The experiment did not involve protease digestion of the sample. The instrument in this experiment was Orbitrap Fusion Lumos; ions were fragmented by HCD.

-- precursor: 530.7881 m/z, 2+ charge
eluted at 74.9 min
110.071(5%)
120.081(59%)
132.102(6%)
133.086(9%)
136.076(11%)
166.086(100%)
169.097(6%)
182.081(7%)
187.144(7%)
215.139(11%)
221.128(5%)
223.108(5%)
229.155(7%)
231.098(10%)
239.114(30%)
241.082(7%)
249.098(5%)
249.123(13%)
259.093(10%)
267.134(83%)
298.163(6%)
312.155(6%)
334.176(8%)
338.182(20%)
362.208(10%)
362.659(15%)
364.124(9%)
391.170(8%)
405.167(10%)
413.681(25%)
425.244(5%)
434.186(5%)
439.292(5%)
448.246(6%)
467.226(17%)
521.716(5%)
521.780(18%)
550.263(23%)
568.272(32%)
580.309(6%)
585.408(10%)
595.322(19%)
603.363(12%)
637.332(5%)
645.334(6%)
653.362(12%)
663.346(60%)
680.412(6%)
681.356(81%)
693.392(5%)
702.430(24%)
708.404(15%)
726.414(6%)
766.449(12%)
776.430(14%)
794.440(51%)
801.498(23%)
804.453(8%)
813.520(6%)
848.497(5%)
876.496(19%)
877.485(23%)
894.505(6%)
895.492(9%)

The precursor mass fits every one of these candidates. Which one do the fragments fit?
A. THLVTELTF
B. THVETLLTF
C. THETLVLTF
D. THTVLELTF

B
b and y ions matched to peaks: 7 for A, 10 for B, 7 for C and 7 for D.

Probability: 99%
Peak identities: 166.086 = y1, 267.134 = y2, 681.356 = b6, 663.346 = b6-H2O, 120.081 = Imm-F, 794.440 = b7, 568.272 = b5, 239.114 = b2, 877.485 = b8-H2O, 550.263 = b5-H2O, 338.182 = b3, 521.780 = prec-H2O++, 467.226 = b4, 776.430 = b7-H2O, 249.123 = y2-H2O, 766.449 = a7, 653.362 = a6, 215.139 = int. TL, 362.208 = y3-H2O, 231.098 = int. ET, 895.492 = b8, 804.453 = y7-H2O, 187.144 = int. TL-CO, 448.246 = b8++, 110.071 = Imm-H
Another precursor seems to contribute: EEVVRLPAF, charge 2, m/z 530.30; its peaks: 259.093 = b2, 334.176 = y3, 603.363 = y5, 702.430 = y6, 726.414 = b6, 801.498 = y7, 894.505 = b8